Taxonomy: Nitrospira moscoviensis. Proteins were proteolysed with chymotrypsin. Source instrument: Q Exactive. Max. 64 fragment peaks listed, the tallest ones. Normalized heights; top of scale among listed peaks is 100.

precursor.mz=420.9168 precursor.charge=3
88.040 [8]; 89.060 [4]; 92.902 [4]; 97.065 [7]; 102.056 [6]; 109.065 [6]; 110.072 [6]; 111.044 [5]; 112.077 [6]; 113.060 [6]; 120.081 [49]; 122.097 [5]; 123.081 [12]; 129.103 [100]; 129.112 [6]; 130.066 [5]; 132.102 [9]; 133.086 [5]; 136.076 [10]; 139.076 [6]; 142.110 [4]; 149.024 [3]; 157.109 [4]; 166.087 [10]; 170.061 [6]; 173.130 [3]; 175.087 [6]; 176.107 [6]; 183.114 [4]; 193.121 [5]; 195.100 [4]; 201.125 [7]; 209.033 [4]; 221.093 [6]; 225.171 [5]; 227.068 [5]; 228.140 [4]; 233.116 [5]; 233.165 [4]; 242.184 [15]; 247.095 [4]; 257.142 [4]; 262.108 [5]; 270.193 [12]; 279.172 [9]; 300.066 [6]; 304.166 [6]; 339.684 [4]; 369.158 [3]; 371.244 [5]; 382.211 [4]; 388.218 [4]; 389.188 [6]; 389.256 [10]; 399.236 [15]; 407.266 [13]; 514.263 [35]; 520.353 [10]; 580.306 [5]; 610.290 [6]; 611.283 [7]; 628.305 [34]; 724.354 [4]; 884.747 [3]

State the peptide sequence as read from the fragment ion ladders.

The precursor ion (m/z 420.9168, charge 3+) has a neutral mass of 1259.729 Da.

The y-ion series, read from the C-terminus, with a start of 19.018 (water plus a proton):
y1 132.102: +113.084 = L/I
y2 279.172: +147.070 = F
y3 407.266: +128.094 = K
y4 520.353: +113.087 = L/I
Gap between the last y ion and the whole peptide (MH+): 740.38 = a gap that this step does not resolve

b series from the N-terminal end, starting value H+ (1.007):
b2 270.193: +269.186 = a mass that would fit L/I + R
b3 399.236: +129.043 = E
b4 514.263: +115.027 = D
b5 628.305: +114.042 = N

The complement of y 520.353 lies 113.09 from b 628.305: L/I

So far the sequence reads <269.186>EDNLLKFL, with masses in place of the unread parts. Leu and Ile weigh the same, so both are written L.

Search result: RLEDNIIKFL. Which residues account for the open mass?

RL accounts for the 269.186 gap (calc. 269.185).
Calculated mass 1259.724 Da; observed 1259.729 Da.

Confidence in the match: firm, 99%
Peaks accounted for: 120.081 = Imm-F, 514.263 = b4, 628.305 = b5, 399.236 = b3, 407.266 = y3, 270.193 = b2, 389.256 = y3-18, 520.353 = y4, 279.172 = y2, 132.102 = y1, 88.040 = Imm-D, 611.283 = b5-17, 129.112 = a1, 102.056 = Imm-E, 610.290 = b5-18, 371.244 = a3, 382.211 = b3-17